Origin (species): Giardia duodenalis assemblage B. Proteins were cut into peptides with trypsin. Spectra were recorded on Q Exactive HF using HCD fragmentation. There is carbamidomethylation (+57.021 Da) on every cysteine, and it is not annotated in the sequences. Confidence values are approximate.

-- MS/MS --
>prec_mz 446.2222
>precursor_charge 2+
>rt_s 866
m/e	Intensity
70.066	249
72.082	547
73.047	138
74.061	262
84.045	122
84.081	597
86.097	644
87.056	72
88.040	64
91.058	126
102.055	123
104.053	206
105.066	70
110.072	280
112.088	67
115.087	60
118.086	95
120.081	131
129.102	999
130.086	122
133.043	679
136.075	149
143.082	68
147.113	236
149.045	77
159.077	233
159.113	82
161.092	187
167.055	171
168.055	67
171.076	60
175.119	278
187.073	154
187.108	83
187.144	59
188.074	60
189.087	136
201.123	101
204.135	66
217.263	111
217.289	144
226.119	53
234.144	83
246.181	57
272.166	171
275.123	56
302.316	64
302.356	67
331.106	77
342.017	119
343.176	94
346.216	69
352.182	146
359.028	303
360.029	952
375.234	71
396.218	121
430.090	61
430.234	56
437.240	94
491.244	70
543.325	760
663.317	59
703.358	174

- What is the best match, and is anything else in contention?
  TSCPASIR
Conf.: 98%

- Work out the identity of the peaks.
  70.066 (imm. P), 74.061 (a1), 86.097 (imm. L/I), 112.088 (imm. R-NH3), 133.043 (imm. C(cam)), 161.092 (a2), 171.076 (b2-H2O), 175.119 (y1), 189.087 (b2), 272.166 (y5++), 331.106 (b3-H2O), 343.176 (y6-H2O++), 352.182 (y6++), 375.234 (y3), 543.325 (y5), 703.358 (y6)

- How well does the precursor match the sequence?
  The computed m/z is 446.2213; the error is therefore +2.1 ppm.